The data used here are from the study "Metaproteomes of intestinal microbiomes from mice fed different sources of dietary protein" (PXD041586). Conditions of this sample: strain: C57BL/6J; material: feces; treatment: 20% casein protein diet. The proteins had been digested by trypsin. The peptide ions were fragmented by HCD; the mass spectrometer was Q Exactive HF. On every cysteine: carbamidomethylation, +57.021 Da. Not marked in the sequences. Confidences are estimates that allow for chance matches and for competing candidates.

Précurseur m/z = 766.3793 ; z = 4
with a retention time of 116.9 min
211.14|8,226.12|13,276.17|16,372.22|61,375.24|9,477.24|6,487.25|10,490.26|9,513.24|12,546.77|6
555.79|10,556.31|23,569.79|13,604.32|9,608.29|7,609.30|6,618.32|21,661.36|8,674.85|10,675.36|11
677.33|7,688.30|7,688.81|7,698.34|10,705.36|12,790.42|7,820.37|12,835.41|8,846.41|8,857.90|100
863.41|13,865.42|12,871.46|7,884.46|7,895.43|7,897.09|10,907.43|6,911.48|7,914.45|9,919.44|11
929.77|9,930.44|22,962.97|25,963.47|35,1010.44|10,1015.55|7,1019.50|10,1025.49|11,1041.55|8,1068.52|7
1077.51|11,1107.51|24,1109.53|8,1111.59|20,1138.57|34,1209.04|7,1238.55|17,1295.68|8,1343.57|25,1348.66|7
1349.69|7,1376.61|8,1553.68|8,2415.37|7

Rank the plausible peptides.
FKVDEKYDLPIPLEHMGMVDAFDPQK, near certain, 99%

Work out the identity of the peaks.
857.90: y15 2+
372.22: y3
963.47: y17 2+ iso1
1138.57: b9
962.97: y17 2+
1107.51: y10
618.32: b10 2+
1238.55: y11
276.17: b2
226.12: int PQ
569.79: b9 2+
705.36: y6
513.24: b8 2+
820.37: y7
919.44: y8
1025.49: b8
487.25: y4
674.85: b11 2+
1019.50: y18 2+
914.45: y16 2+
929.77: y24 3+
490.26: b4
375.24: b3
211.14: int LP
1068.52: y19-NH3 2+
688.30: y12 2+
688.81: y12 2+ iso1
608.29: int PLEHM
609.30: b10-H2O 2+

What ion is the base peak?
The peak at m/z 857.90 belongs to y15 2+, i.e. the last 15 residues (PLEHMGMVDAFDPQK), charge 2+.

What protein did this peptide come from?
Squamous cell carcinoma antigen 2 (Scca2, Q9Z2G2, Mus musculus), residues 285 to 310 (other genes whose proteins hold it: 1).

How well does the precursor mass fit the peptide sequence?
m/z (calc) = 766.3805; error = -1.6 ppm.